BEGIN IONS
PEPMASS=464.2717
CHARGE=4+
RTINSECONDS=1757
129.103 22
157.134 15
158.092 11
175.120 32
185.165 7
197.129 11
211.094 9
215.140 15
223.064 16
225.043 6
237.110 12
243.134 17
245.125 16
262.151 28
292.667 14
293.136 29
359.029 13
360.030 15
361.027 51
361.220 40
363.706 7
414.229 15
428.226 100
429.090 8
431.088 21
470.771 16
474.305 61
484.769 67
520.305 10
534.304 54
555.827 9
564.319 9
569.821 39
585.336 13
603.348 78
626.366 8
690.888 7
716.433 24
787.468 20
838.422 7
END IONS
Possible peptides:
1. RRVGDAAELVAIELVSR [very strong, 99%]
Elemental formula: C79H140N26O25; Mass error: +5.1 ppm; Backbone bonds with an ion: 11 of 16; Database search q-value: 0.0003; Source protein: Large ribosomal subunit protein bL17 (rplQ, A0A0K2GAN0); Position in protein: 102-118; Observed mass: 1853.058 Da; Order taken from the database: R1-D5
Assignments: y1-NH3+ 158.092; y1+ 175.120; internal EL-CO 215.140; internal EL 243.134; y2-NH3+ 245.125; y2+ 262.151; b5++ 292.667; y3+ 361.220; b7++ 363.706; b8++ 428.226; y4+ 474.305; b9++ 484.769; b10++ 534.304; y10-H2O++ 555.827; b11++ 569.821; y5-H2O+ 585.336; y5+ 603.348; b12++ 626.366; b13++ 690.888; y6+ 716.433; y7+ 787.468; b8-NH3+ 838.422

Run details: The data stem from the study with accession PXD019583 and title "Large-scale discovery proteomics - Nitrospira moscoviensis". Sample origin: Nitrospira moscoviensis. Conditions of this sample: strain: M-1; genome: NZ_CP011801.1; material: cells; medium: NOB mineral salts medium with nitrite; setting: membrane bioreactor, steady state; extract: membrane protein fraction (DDM solubilised). Enzyme: trypsin. Instrument | Q Exactive.